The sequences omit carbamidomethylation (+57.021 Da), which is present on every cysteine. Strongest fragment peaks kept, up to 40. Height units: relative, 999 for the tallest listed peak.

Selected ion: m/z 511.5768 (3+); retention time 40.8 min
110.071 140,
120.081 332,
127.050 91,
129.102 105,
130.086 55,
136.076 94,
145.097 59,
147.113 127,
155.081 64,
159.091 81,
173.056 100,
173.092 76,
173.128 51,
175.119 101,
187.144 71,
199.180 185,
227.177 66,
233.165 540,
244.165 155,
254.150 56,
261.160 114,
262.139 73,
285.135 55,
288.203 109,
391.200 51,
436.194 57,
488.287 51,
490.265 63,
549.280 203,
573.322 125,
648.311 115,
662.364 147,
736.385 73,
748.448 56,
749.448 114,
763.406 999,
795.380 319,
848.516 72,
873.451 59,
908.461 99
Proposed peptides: {"GDGPWFHYPTIDK": "firm"}
Monoisotopic mass: 1531.7096 Da
Precursor mass error: -0.7 ppm
Bonds covered: 6 of 12
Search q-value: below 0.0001
Protein match: NADH dehydrogenase [ubiquinone] 1 beta subcomplex subunit 5, mitochondrial (NDUFB5, Q02380)
Location: 164-176
Ion assignments:
110.071 → imm H
120.081 → imm F
129.102 → y1-H2O
130.086 → y1-NH3
136.076 → imm Y
147.113 → y1
159.091 → imm W
173.056 → b2
262.139 → y2
573.322 → y5
736.385 → y6
873.451 → y7

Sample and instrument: Organism of origin: Bos taurus. The sample: strain: Holstein; material: rumen epithelium. Digestion protease: trypsin. Instrument: Q Exactive HF (fragmentation by HCD).